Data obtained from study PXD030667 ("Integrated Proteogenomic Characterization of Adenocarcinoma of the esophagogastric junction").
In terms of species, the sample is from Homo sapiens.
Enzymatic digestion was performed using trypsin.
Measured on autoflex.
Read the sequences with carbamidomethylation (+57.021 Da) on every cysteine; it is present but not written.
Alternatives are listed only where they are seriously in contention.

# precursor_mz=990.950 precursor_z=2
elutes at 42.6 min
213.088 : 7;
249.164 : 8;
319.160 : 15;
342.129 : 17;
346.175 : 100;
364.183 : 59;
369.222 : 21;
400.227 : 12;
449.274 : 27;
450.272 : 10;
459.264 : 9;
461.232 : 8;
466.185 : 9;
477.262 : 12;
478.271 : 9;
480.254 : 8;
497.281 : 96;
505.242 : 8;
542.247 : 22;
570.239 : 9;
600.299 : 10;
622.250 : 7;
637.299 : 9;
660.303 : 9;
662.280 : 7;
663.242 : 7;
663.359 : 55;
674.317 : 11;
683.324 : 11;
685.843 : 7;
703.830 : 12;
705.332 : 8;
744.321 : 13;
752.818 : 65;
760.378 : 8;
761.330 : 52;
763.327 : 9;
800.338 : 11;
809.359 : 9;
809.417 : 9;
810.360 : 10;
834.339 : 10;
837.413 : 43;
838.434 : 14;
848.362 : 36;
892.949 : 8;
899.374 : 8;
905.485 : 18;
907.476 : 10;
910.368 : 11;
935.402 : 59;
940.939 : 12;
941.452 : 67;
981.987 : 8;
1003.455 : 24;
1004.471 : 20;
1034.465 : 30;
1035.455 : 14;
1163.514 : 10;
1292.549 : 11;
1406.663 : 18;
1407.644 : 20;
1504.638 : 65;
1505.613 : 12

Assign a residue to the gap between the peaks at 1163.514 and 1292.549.
The residue mass of glutamate (E) is 129.043, which matches the gap of 129.035.

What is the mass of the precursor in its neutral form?
The calculation (m/z − 1.00728) × 2 returns 1979.885 Da.

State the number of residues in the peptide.
Length: 17 residues.

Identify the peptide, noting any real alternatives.
ISYIPDEEVSSPS[+79.9663]PPQR
Probability: 99%

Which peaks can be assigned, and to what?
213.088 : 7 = internal PD;
249.164 : 8 = ?;
319.160 : 15 = ?;
342.129 : 17 = internal PDE;
346.175 : 100 = b3-18;
364.183 : 59 = b3;
369.222 : 21 = ?;
400.227 : 12 = y3;
449.274 : 27 = ?;
450.272 : 10 = ?;
459.264 : 9 = b4-18;
461.232 : 8 = ?;
466.185 : 9 = ?;
477.262 : 12 = ?;
478.271 : 9 = ?;
480.254 : 8 = y4-17;
497.281 : 96 = y4;
505.242 : 8 = ?;
542.247 : 22 = ?;
570.239 : 9 = internal PDEEV;
600.299 : 10 = ?;
622.250 : 7 = ?;
637.299 : 9 = ?;
660.303 : 9 = ?;
662.280 : 7 = ?;
663.242 : 7 = ?;
663.359 : 55 = y6-98;
674.317 : 11 = ?;
683.324 : 11 = ?;
685.843 : 7 = ?;
703.830 : 12 = y13-98^2;
705.332 : 8 = ?;
744.321 : 13 = ?;
752.818 : 65 = y13^2;
760.378 : 8 = y14-98^2;
761.330 : 52 = y6;
763.327 : 9 = ?;
800.338 : 11 = ?;
809.359 : 9 = y14^2;
809.417 : 9 = ?;
810.360 : 10 = ?;
834.339 : 10 = ?;
837.413 : 43 = y8-98;
838.434 : 14 = ?;
848.362 : 36 = y7;
892.949 : 8 = ?;
899.374 : 8 = ?;
905.485 : 18 = ?;
907.476 : 10 = ?;
910.368 : 11 = ?;
935.402 : 59 = y8;
940.939 : 12 = ?;
941.452 : 67 = ?;
981.987 : 8 = ?;
1003.455 : 24 = ?;
1004.471 : 20 = ?;
1034.465 : 30 = y9;
1035.455 : 14 = ?;
1163.514 : 10 = y10;
1292.549 : 11 = y11;
1406.663 : 18 = y13-98;
1407.644 : 20 = ?;
1504.638 : 65 = y13;
1505.613 : 12 = ?

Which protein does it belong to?
Insulin-like growth factor 2 mRNA-binding protein 2 (IGF2BP2, Q9Y6M1), residues 152 to 168.

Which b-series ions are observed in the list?
b3.

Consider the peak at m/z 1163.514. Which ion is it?
m/z 1163.514 is identified as y10, representing the last 10 residues (EVSSPSPPQR), charge 1+.

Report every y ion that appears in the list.
y3, y4, y6, y7, y8, y9, y10, y11, y13 and y14.